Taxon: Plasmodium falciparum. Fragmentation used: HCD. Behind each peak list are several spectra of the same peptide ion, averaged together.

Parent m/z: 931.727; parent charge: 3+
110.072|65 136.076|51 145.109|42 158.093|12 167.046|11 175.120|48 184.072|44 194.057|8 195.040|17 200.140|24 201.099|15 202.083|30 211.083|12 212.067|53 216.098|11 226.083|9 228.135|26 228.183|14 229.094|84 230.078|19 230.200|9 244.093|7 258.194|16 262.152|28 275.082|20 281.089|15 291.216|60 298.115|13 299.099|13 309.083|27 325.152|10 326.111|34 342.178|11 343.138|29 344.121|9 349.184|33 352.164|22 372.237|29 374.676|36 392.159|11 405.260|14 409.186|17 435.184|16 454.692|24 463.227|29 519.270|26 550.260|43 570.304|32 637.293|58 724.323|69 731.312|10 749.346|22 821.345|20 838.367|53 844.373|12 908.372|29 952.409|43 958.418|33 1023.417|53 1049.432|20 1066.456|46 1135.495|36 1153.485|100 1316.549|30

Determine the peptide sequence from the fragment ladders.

At charge 3+, a precursor m/z of 931.727 gives a neutral mass of 2792.159 Da.

y series, reading in from the C-terminus, initial value water plus a proton (19.018):
y1 175.120: +156.102 = R
y2 262.152: +87.032 = S
y3 349.184: +87.032 = S
y4 463.227: +114.043 = N
y5 550.260: +87.033 = S
y6 637.293: +87.033 = S
y7 724.323: +87.030 = S
y8 838.367: +114.044 = N
y9 952.409: +114.042 = N
y10 1066.456: +114.047 = N
y11 1153.485: +87.029 = S
y12 1316.549: +163.064 = Y
Final y -> MH+: 1476.62 = a gap, not read here

From the N-terminus, the b series, with one proton (1.007) as its origin:
b1 258.194: +257.187 = L/I with the terminal +144.10
b2 372.237: +114.043 = N
b3 519.270: +147.033 = M(+15.99)
b? 908.372: +389.102 = a gap, not read here
b? 1135.495: +227.123 = possibly A + R, or L/I + N, or Q + V

From b 1135.495, y 1316.549 and the neutral mass: 342.13 = a gap, not read here

These singly charged ions give only part of the sequence: [iTRAQ4plex]-LNM[Oxidation][389.102][227.123][342.13]YSNNNSSSNSSR. Mass does not tell L from I, so L stands for either.

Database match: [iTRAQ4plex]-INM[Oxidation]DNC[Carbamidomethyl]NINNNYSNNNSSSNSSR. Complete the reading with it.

389.102: DNC[Carbamidomethyl], 389.101 by calculation
227.123: NI, 227.127 by calculation
342.13: NNN, 342.129 by calculation
The peptide's calculated mass is 2792.160 Da.

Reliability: 0.99
Annotated peaks: 136.076 imm(Y) | 145.109 intact tag | 158.093 y1-NH3 | 175.120 y1 | 184.072 internal SN-H2O | 200.140 internal NI-CO | 201.099 internal NN-CO | 202.083 internal SN | 228.135 internal NI | 229.094 internal NN | 230.078 internal DN | 230.200 a1 | 258.194 b1 | 262.152 y2 | 275.082 internal NC[Carbamidomethyl] | 342.178 internal NIN | 343.138 internal NNN | 349.184 y3 | 372.237 b2 | 392.159 internal NNY | 463.227 y4 | 519.270 b3 | 550.260 y5 | 570.304 b4-CH4SO | 637.293 y6 | 724.323 y7 | 731.312 b5-NH3 | 821.345 y8-NH3 | 838.367 y8 | 844.373 b6-CH4SO | 908.372 b6 | 952.409 y9 | 958.418 b7-CH4SO | 1023.417 y18++ | 1049.432 y10-NH3 | 1066.456 y10 | 1135.495 b8 | 1153.485 y11 | 1316.549 y12